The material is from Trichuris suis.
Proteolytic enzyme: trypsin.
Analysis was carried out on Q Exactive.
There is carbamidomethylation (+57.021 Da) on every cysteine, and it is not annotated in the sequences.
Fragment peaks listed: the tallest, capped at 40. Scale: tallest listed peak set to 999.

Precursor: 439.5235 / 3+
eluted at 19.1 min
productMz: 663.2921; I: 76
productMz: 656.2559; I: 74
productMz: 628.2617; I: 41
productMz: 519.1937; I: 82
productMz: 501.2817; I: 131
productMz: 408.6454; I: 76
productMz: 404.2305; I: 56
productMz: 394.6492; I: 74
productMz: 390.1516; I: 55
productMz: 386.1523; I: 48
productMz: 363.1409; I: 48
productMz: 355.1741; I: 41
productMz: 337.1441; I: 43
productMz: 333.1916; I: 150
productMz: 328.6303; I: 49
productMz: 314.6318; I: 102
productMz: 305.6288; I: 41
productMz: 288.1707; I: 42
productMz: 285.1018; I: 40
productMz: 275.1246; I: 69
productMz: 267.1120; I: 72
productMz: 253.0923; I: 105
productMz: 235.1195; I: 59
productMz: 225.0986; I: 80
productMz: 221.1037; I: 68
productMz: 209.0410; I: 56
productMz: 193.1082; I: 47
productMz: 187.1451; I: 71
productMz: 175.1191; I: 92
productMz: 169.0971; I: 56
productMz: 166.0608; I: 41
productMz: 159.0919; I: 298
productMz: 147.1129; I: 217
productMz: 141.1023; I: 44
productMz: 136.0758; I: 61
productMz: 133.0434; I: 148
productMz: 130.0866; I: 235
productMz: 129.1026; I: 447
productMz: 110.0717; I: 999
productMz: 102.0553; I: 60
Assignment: DHHEHCPAWK
Match probability: 0.99
Chemical formula: C57H77N19O16S; Precursor mass error: -2.3 ppm; Matched intensity: 76%; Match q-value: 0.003; Termini: one end was not made by the enzyme; Stretches of unproven order: D1-H2
Peak labels:
102.0553: immonium E
110.0717: immonium H
129.1026: y1-H2O
130.0866: y1-NH3
133.0434: immonium C(cam)
141.1023: internal-PA-CO
147.1129: y1
159.0919: immonium W
169.0971: internal-PA
225.0986: a2
253.0923: b2
275.1246: internal-HH
328.6303: b5 2+
333.1916: y2
355.1741: internal-PAW
390.1516: b3
404.2305: y3
408.6454: b6 2+
501.2817: y4
519.1937: b4
628.2617: a5
656.2559: b5